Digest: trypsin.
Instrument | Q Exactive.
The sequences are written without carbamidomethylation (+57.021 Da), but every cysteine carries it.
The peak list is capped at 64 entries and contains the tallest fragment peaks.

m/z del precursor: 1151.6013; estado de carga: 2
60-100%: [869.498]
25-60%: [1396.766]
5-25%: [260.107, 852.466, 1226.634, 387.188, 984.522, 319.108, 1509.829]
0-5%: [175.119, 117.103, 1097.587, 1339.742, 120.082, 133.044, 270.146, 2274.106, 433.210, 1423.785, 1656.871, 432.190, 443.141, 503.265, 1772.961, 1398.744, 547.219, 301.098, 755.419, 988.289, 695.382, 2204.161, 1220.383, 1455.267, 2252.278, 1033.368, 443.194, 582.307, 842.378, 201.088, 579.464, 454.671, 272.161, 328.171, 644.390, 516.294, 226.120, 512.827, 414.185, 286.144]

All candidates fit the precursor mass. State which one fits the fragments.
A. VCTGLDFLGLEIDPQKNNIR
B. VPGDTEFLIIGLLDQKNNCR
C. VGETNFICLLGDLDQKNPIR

Choice A, VCTGLDFLGLEIDPQKNNIR. Number of matched b and y ions: 12 for A, 3 for B and 3 for C.

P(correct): 99%
Peaks accounted for: 120.08 [immonium F], 133.04 [immonium C(cam)], 175.12 [y1], 226.12 [internal-PQ], 260.11 [b2], 272.16 [internal-TGL], 301.10 [internal-CTG-H2O], 319.11 [internal-CTG], 387.19 [internal-TGLD], 432.19 [internal-CTGL], 433.21 [internal-GLDF], 516.29 [y4], 644.39 [y5], 695.38 [internal-PQKNNI], 755.42 [y13^2], 852.47 [y7-NH3], 869.50 [y7], 984.52 [y8], 1097.59 [y9], 1226.63 [y10], 1339.74 [y11], 1396.77 [y12], 1509.83 [y13]